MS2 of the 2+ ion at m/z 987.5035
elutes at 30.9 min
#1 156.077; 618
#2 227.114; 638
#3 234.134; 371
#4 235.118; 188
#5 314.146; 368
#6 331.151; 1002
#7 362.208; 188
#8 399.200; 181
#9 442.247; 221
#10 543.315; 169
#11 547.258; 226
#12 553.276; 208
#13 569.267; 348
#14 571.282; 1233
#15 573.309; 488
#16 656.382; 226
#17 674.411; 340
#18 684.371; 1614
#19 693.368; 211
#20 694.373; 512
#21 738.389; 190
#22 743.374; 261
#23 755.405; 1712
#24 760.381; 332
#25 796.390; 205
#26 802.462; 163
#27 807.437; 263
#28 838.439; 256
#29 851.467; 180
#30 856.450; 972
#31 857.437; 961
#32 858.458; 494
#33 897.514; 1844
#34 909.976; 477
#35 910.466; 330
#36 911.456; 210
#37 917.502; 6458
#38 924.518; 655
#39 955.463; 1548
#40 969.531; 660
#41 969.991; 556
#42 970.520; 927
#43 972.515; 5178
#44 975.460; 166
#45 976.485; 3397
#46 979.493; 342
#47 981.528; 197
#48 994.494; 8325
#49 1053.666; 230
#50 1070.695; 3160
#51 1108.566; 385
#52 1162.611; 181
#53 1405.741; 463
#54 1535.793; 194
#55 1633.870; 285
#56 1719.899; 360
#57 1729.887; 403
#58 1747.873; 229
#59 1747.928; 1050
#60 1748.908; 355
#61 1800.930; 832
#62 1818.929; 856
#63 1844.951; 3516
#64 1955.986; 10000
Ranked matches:
- EPNPRVIELNKDENVAH: 99%
PTMs: none
Precursor mass error: -2.1 ppm
Intensity explained: 17%
Cleavages seen: 8 of 16
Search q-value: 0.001
Neutral mass: 1972.992 Da
Order not fixed by the main ion series: P4-V6, I7-N10, K11-D12, E13-V15
Fragment assignments:
mz,ion
156.077,y1
227.114,y2
569.267,y5
573.309,b10-NH3^2
693.368,b6
694.373,b12-H2O^2
909.976,b16^2
1162.611,b10
1405.741,b12
1633.870,y14
1719.899,a15
1729.887,b15-H2O
1747.873,b15
1747.928,y15
1800.930,b16-H2O
1818.929,b16
1844.951,y16

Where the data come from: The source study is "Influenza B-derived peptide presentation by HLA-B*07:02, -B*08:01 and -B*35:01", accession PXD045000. In terms of species, the sample is from Homo sapiens. Sample details: strain: C1R.B*07:02; material: B-lymphoblastoid cells; genotype: transfected with HLA-B*07:02; treatment: uninfected; extract: HLA class I peptides immunopurified with W6/32 antibody; fraction: pool 3. Digestion: none; peptides measured without protease treatment. Instrument | Q Exactive.